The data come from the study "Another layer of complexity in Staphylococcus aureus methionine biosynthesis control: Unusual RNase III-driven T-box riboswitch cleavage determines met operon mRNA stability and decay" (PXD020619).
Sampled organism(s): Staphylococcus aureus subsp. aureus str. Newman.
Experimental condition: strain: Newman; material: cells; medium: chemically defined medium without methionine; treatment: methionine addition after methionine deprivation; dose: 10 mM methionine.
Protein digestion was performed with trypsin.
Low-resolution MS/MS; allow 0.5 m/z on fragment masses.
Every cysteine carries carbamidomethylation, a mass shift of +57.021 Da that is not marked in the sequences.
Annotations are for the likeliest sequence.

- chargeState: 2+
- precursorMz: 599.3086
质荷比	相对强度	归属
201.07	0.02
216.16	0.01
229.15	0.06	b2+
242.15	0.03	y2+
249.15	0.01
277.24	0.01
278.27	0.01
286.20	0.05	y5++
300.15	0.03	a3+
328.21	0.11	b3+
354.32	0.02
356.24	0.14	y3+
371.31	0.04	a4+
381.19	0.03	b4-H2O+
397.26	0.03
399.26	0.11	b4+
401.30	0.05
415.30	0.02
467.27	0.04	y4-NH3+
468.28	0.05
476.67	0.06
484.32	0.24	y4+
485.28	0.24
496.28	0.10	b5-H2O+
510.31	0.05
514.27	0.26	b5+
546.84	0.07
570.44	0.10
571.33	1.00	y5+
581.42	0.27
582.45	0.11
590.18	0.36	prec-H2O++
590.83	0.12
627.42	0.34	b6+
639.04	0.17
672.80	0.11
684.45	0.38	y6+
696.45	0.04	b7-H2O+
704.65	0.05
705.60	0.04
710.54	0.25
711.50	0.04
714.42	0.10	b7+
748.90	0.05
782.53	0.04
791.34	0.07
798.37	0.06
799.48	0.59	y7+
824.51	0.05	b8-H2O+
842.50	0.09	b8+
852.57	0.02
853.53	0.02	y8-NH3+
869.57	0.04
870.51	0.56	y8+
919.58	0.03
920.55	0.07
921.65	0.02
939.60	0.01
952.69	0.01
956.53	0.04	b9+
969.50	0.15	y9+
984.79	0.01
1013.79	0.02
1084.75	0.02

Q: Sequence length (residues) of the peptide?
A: 11 residues.

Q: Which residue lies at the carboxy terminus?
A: It is arginine (R).

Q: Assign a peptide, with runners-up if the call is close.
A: LDVADISQNGR[Label:13C(6)15N(4)] (confident, 99%)

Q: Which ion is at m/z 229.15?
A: The ion observed at m/z 229.15 is b2+. It represents the first 2 residues (LD), charge 1+.

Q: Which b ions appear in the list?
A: b2, b3, b4, b5, b6, b7, b8 and b9.